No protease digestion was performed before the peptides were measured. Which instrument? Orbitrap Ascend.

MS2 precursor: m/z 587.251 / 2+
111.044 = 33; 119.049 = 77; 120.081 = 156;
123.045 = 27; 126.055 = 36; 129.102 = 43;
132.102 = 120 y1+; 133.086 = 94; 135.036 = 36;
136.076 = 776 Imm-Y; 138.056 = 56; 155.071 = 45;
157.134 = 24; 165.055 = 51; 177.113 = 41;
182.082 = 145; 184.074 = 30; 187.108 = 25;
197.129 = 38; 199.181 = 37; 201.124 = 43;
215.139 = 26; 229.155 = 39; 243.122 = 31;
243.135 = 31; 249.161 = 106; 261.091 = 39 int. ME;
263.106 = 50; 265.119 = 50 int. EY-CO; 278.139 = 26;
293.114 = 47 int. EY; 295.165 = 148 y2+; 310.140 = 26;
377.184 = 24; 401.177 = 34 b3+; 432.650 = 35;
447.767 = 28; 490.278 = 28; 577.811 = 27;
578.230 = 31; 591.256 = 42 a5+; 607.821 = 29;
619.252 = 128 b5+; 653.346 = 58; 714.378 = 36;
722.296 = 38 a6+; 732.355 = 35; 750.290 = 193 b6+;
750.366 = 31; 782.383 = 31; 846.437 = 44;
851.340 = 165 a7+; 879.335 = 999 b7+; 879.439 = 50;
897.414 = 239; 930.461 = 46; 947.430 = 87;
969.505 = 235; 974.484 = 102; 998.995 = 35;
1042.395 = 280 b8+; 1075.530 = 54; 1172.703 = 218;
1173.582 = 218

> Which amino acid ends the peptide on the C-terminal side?
It is leucine or isoleucine (L/I).

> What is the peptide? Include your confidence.
REDSMMEYL (confidence 99%)

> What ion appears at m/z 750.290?
Peak at m/z 750.290, assigned b6+: the first 6 residues (REDSMM), charge 1+.

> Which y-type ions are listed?
y1 and y2.

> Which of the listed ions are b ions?
b3, b5, b6, b7 and b8.

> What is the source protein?
Radixin (RDX, P35241), residues 184 to 192.